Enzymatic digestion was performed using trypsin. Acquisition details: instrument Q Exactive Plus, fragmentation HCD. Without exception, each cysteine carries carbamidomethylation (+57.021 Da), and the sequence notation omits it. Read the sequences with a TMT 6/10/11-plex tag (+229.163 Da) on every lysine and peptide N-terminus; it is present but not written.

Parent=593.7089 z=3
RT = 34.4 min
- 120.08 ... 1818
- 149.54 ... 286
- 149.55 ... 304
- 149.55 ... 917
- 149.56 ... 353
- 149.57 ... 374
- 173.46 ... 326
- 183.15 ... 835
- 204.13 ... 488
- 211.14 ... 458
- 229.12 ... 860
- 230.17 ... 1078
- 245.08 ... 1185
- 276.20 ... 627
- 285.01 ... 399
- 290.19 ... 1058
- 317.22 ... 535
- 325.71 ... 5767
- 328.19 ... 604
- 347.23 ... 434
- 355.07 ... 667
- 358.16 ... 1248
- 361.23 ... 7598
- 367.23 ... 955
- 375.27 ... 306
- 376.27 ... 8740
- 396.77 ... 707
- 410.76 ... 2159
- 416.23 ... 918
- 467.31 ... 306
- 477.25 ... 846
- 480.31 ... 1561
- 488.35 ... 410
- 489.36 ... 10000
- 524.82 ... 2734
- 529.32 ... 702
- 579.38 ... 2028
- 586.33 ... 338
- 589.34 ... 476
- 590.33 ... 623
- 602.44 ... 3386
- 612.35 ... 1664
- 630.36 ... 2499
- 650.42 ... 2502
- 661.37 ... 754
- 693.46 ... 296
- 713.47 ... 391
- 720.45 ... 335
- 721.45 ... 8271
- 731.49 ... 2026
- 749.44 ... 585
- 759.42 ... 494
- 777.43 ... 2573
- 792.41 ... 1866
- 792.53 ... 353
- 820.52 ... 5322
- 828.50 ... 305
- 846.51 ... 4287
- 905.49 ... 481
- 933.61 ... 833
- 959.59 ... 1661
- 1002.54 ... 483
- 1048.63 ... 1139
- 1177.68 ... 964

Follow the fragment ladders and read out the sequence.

Precursor record: m/z 593.7089 | charge 3+ | neutral mass 1778.105 Da.

The y series is read from the C-terminus and starts from water plus a proton (19.018):
y1 376.27: +357.25 = K(+229.16)
y2 489.36: +113.09 = L/I
y3 602.44: +113.08 = L/I
y4 731.49: +129.05 = E
y5 846.51: +115.02 = D
y6 959.59: +113.08 = L/I
What is left from the last y ion to MH+: 819.52 = residues left unassigned

b series from the N-terminal end, starting value H+ (1.007):
b1 367.23: +366.22 = H with the terminal +229.16
b2 480.31: +113.08 = L/I
b3 579.38: +99.07 = V
b4 650.42: +71.04 = A
b5 721.45: +71.03 = A
b6 820.52: +99.07 = V
b7 933.61: +113.09 = L/I
b8 1048.63: +115.02 = D
b9 1177.68: +129.05 = E
The gap from the last b ion to the whole peptide (MH+, less water) is 583.42, which corresponds to residues left unassigned

The peptide that matches is HLVAAVLDELLK, with a calculated mass of 1778.107 Da. The steps do not tell L from I, so the letters chosen there are not shown by the ladders.

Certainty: 0.99
Assignments: 376.27 is y1, 489.36 is y2, 602.44 is y3, 731.49 is y4, 846.51 is y5, 959.59 is y6, 367.23 is b1, 480.31 is b2, 579.38 is b3, 290.19 is b3²⁺, 650.42 is b4, 325.71 is b4²⁺, 721.45 is b5, 361.23 is b5²⁺, 820.52 is b6, 410.76 is b6²⁺, 933.61 is b7, 467.31 is b7²⁺, 1048.63 is b8, 524.82 is b8²⁺, 1177.68 is b9, 589.34 is b9²⁺, 713.47 is y4-H2O, 828.50 is y5-H2O, 693.46 is a5, 792.53 is a6, 229.12 is internal-LD, 245.08 is internal-DE, 328.19 is internal-VLD, 358.16 is internal-LDE, 230.17 is whole tag